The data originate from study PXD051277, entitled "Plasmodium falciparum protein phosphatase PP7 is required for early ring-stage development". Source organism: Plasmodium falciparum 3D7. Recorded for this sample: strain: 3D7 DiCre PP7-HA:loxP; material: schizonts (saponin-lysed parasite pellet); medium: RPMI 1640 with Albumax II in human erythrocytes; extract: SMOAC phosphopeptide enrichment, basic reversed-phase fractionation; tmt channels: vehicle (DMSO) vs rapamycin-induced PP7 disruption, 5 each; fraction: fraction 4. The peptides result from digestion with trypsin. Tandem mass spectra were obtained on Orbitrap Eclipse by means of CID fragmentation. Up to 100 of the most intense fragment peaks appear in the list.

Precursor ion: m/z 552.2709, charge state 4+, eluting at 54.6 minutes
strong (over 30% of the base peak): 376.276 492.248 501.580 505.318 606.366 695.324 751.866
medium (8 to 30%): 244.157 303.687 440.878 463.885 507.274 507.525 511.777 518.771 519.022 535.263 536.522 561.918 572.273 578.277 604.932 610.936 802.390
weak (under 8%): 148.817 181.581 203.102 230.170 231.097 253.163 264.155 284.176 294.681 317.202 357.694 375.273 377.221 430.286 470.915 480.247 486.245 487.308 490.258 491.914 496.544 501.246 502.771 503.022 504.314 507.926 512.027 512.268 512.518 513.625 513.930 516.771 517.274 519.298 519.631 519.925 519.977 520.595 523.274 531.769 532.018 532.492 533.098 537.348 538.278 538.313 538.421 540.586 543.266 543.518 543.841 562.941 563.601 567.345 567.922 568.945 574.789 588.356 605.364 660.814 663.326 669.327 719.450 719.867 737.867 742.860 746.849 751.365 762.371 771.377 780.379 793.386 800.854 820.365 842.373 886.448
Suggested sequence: [TMT6plex]-SLHM[Oxidation]YRDGDS[Phospho]ITEK[TMT6plex]
Reliability: high
Other possibilities: none in contention
Theoretical neutral mass: 2205.0543 Da | Precursor mass error: +0.1 ppm | Share of listed intensity explained: 52% | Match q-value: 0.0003 | Taxon: Plasmodium falciparum | Precursor neutral mass: 2205.054 Da
Annotated peaks: 203.10 [internal TE-CO], 230.17 [whole tag], 231.10 [internal TE], 244.16 [y2-H2O++], 253.16 [y2++], 284.18 [b3++], 294.68 [y3-H2O++], 303.69 [y3++], 317.20 [b1], 357.69 [b4++], 376.28 [y1], 430.29 [b2], 440.88 [b9+++], 487.31 [y2-H2O], 496.54 [b10+++], 501.25 [y6++], 505.32 [y2], 517.27 [b6++], 538.28 [y8-H3PO4++], 567.35 [b3], 567.92 [b12+++], 574.79 [b7++], 588.36 [y3-H2O], 606.37 [y3], 610.94 [b13+++], 660.81 [b9++], 695.32 [b10-H3PO4++], 719.45 [y4], 746.85 [y10++], 751.87 [b11-H3PO4++], 771.38 [y11-H3PO4++], 800.85 [b11++], 802.39 [b12-H3PO4++], 820.37 [y11++], 842.37 [b12-H2O++], 886.45 [y5]